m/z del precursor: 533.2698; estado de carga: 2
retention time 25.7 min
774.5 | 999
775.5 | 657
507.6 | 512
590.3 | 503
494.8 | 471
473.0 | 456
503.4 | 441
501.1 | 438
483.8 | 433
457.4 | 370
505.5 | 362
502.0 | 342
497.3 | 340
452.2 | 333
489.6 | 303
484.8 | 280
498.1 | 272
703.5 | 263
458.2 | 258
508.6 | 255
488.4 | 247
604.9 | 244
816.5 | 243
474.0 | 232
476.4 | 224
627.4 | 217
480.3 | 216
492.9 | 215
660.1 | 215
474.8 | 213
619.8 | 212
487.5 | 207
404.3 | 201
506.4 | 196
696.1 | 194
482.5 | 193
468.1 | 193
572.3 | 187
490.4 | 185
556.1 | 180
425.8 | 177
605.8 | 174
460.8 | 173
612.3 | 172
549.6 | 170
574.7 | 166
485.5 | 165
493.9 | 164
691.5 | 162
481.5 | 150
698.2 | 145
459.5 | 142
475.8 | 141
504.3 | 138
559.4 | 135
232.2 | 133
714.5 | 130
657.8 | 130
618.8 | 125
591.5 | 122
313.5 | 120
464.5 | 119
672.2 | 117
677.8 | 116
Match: YKALNEDGR (medium)
Fragment annotation: y2+ = 232.2 | b4+ or y4+ = 476.4 | y5+ = 590.3 | y5+ isotope = 591.5 | y6+ = 703.5 | y7+ = 774.5 | b7-H2O+ = 816.5

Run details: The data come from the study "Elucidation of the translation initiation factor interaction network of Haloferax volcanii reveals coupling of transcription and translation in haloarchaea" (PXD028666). Sample organism: Haloferax volcanii. Digestion was done with trypsin. Run on LTQ Orbitrap Velos, fragmented with CID. The fragment scans are low resolution (about ±0.5 m/z).